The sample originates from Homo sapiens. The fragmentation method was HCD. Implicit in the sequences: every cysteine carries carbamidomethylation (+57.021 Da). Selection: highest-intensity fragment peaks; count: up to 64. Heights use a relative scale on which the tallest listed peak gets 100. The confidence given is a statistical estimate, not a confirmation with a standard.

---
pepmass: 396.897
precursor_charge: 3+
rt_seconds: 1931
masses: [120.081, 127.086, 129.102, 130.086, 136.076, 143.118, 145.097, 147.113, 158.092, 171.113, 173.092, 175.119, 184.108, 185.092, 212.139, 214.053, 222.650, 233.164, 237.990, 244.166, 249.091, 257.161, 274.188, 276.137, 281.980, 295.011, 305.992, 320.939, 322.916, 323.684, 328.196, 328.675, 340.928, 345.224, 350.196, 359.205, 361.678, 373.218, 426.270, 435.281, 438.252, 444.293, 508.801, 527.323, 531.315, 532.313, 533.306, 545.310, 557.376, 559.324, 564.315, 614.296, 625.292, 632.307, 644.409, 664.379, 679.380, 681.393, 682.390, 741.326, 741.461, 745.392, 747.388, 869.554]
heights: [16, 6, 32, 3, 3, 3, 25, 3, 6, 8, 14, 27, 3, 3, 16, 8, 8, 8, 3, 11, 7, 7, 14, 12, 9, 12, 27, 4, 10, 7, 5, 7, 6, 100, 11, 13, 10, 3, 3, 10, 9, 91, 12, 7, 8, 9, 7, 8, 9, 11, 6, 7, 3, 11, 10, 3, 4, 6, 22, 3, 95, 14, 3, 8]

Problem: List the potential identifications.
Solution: ATM[+15.9949]KPSIVAVR
Confidence: secure

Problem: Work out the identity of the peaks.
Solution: 143.118 = VA-CO internal, 145.097 = a2, 158.092 = y1-NH3, 171.113 = VA internal, 173.092 = b2, 175.119 = y1, 185.092 = PS internal, 222.650 = y4^2, 249.091 = TM[+15.9949] internal, 257.161 = y2-NH3, 274.188 = y2, 276.137 = M[+15.9949]K internal, 328.196 = y3-NH3, 345.224 = y3, 373.218 = y10^3, 426.270 = KPSI internal, 435.281 = y8^2, 444.293 = y4, 508.801 = y9^2, 527.323 = y10-CH4SO^2, 557.376 = y5, 559.324 = y10^2, 614.296 = b6-H2O, 632.307 = b6, 644.409 = y6, 681.393 = b7-CH4SO, 741.461 = y7, 745.392 = b7, 869.554 = y8